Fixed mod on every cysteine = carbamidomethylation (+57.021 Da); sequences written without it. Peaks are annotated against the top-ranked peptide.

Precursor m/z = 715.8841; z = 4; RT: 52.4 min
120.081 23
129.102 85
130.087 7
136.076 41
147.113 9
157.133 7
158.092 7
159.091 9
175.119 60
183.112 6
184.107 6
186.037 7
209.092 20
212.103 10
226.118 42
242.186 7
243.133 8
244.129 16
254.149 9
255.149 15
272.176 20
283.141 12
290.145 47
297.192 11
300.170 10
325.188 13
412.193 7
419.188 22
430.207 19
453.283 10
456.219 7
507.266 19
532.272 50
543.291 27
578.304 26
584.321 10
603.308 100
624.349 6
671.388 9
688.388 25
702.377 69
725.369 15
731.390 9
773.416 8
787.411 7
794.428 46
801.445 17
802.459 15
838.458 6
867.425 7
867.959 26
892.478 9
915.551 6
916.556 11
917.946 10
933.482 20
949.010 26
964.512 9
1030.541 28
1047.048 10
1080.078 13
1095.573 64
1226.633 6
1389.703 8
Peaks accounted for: 175.119 [y1], 290.145 [y2], 419.188 [y3], 532.272 [y4], 603.308 [y5], 702.377 [y6], 801.445 [y7], 964.512 [y8], 688.388 [y12++], 794.428 [y14++], 867.959 [y15++], 933.482 [y16++], 1047.048 [y19++], 1095.573 [y20++], 773.416 [y21+++], 244.129 [b2], 430.207 [b3], 543.291 [b4], 671.388 [b5], 949.010 [b17++], 1030.541 [b18++], 1080.078 [b19++], 158.092 [y1-NH3], 226.118 [b2-H2O], 412.193 [b3-H2O], 212.103 [internal PGG], 242.186 [internal LK], 243.133 [internal IE], 272.176 [internal WL-CO], 300.170 [internal WL], 325.188 [internal PGGL], 624.349 [internal PDRAAL], 120.081 [Imm-F], 136.076 [Imm-Y], 159.091 [Imm-W]
Best match: DKWLKPGGLMFPDRAALYVVAIEDR
Conf.: 99%
Modifications: none; Calculated mass: 2859.5106 Da; Precursor neutral mass: 2859.507 Da

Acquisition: The sample comes from Homo sapiens. Enzyme used for proteolysis: trypsin. The fragmentation method was HCD.